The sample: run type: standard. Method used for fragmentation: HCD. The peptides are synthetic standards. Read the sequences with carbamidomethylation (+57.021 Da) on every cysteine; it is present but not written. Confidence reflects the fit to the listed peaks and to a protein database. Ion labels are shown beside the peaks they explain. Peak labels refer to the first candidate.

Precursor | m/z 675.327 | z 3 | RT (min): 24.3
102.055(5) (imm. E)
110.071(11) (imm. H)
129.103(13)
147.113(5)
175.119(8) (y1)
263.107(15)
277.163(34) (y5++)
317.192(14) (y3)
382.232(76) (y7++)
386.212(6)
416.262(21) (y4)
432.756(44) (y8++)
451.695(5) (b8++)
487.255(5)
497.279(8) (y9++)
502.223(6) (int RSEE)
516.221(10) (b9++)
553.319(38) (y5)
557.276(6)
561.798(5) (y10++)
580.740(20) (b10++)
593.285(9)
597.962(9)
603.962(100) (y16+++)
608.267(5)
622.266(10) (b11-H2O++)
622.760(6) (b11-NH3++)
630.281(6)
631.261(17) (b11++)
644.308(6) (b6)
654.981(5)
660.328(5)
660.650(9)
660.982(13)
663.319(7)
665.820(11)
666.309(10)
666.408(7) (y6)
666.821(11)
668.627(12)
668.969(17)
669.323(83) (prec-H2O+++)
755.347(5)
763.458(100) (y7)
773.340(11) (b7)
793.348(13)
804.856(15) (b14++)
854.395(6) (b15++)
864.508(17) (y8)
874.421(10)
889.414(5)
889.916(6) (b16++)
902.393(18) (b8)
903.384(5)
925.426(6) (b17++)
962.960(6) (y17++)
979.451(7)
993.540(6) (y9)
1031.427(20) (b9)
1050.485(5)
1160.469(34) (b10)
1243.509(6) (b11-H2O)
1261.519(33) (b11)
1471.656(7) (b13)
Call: VDGRSEEEEETPLHVAAR
Estimated confidence: firm
Modifications: none
Formula: C83H134N26O33
Calculated monoisotopic mass: 2022.9607 Da
Bond coverage: 14 of 17
Neutral mass: 2022.959 Da
Residues the ladder does not order: G3-E6